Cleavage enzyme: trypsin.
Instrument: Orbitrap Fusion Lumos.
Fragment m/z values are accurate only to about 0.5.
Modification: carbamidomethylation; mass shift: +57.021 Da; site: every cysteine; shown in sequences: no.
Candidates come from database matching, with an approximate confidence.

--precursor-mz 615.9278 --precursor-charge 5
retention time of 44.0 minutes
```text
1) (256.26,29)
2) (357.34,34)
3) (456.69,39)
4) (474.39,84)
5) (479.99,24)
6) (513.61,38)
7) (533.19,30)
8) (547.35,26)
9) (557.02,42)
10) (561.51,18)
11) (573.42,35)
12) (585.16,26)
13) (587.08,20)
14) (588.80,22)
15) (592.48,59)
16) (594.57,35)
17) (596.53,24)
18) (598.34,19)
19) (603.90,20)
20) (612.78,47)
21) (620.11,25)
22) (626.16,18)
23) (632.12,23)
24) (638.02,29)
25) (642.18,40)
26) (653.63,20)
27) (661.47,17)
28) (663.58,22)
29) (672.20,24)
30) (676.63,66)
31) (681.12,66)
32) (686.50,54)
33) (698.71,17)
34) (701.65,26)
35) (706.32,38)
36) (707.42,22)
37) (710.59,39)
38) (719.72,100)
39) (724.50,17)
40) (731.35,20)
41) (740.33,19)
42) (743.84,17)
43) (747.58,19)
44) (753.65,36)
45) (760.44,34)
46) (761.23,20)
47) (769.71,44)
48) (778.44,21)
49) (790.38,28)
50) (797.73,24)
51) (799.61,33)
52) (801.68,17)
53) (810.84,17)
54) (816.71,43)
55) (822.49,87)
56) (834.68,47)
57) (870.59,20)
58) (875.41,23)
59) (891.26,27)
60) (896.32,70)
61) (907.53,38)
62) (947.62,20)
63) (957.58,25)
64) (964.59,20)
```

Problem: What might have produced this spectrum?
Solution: TPGTPGTPSYSRTPHTPGTPKSAILVPTEK [0.99]

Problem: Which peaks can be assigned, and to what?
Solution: 256.26 [b3], 357.34 [b4], 474.39 [y4], 573.42 [y5], 612.78 [p-18^5], 686.50 [y6], 719.72 [y14^2], 769.71 [b15^2], 778.44 [b9-18], 799.61 [y7], 822.49 [y23^3], 870.59 [y8], 907.53 [y26^3], 947.62 [b19^2], 957.58 [y9]